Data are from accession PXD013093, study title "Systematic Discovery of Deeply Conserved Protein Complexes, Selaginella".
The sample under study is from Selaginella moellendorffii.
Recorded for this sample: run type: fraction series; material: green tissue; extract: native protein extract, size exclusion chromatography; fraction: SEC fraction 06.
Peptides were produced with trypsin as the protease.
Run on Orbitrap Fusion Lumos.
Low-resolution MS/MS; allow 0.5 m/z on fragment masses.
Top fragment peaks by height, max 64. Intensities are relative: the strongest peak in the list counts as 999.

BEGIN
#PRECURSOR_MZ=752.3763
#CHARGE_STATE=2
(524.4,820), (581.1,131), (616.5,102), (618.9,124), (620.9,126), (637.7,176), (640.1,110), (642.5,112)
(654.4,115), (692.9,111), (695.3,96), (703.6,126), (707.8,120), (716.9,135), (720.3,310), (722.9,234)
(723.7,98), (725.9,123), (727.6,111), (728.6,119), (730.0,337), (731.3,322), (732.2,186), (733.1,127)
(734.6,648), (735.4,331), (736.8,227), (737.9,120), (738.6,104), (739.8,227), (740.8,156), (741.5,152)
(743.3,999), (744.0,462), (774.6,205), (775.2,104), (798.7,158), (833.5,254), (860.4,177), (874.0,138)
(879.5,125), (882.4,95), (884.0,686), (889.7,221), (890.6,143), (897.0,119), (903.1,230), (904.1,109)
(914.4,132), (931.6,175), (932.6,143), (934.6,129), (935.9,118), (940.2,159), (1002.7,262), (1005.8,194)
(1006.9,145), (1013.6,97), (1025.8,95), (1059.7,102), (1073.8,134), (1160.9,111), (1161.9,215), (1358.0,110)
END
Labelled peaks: y11 2+ (581.1), y5 (616.5), y12 2+ (637.7), p-H2O 2+ (743.3), y7 (774.6), y8 (889.7), y8 M+1 (890.6), y9 (1002.7), b10 (1025.8), y10 (1073.8), y11 (1160.9)
Matches:
1) ETLSAIDSAHNAFK 0.99
Modified residues: none; Formula: C65H102N18O23; Monoisotopic mass: 1502.7365 Da; Precursor error: +1.0 ppm; Backbone bonds with an ion: 8 of 13; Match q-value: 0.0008; Precursor neutral mass: 1502.738 Da